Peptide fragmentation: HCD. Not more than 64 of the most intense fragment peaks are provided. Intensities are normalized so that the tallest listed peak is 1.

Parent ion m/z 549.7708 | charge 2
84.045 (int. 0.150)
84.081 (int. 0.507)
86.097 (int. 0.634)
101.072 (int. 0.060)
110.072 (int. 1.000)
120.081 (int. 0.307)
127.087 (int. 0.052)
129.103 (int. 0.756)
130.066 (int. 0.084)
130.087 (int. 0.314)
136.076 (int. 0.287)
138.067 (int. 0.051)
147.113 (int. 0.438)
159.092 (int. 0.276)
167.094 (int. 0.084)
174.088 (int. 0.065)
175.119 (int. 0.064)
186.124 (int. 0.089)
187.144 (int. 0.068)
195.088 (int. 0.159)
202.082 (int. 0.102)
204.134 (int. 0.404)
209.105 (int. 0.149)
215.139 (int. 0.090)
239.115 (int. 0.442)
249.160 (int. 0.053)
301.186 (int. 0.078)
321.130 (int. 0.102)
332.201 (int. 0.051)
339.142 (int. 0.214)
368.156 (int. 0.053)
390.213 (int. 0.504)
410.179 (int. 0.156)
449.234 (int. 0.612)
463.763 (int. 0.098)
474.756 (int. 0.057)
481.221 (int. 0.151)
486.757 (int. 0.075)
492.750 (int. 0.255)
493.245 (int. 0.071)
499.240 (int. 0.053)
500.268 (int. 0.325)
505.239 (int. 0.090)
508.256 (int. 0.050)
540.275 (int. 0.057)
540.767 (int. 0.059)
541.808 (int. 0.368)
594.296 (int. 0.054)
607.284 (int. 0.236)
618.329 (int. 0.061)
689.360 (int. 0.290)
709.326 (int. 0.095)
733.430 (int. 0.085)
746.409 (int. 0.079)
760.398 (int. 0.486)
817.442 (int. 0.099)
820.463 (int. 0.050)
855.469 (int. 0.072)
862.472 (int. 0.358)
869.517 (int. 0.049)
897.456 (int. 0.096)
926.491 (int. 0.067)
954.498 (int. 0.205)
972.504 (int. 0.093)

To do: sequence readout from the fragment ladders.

With a charge of 2+, the precursor at m/z 549.7708 amounts to 1097.527 Da as a neutral molecule.

y ladder, read from the C-terminal end, beginning with water plus a proton (19.018):
y1 147.113: +128.095 = K
y2 204.134: +57.021 = G
y3 390.213: +186.079 = W
y4 505.239: +115.026 = D
y5 618.329: +113.090 = L/I
y6 689.360: +71.031 = A
y7 760.398: +71.038 = A
y8 897.456: +137.058 = H
Last y -> MH+ (whole peptide): 201.08 = a gap (could be N + S, in either order)

b series (read from the N-terminus; start 1.007, a proton):
b2 202.082: +201.075 = a gap (could be N + S, in either order)
b3 339.142: +137.060 = H
b4 410.179: +71.037 = A
b5 481.221: +71.042 = A
b6 594.296: +113.075 = L/I
b7 709.326: +115.030 = D
From the last b ion to the whole peptide (MH+ - H2O): 371.20 = an unresolved gap

Together the steps give {201.075}HAALDWGK, with each open stretch written as its mass. L is written for L/I.

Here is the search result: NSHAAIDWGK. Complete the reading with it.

Gap 201.075 -> NS (201.075)
Its calculated mass is 1097.525 Da, and the precursor gives 1097.527.

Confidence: very strong, 99%
Explained peaks: 84.081 (imm(K-NH3)), 86.097 (imm(L/I)), 110.072 (imm(H)), 129.103 (y1-H2O), 130.087 (y1-NH3), 147.113 (y1), 159.092 (imm(W)), 174.088 (a2), 186.124 (y2-H2O), 202.082 (b2), 204.134 (y2), 209.105 (internal HA), 321.130 (b3-H2O), 339.142 (b3), 390.213 (y3), 410.179 (b4), 449.234 (y8^2), 481.221 (b5), 492.750 (y9^2), 505.239 (y4), 540.767 (p-H2O^2), 594.296 (b6), 618.329 (y5), 689.360 (y6), 709.326 (b7), 760.398 (y7), 897.456 (y8)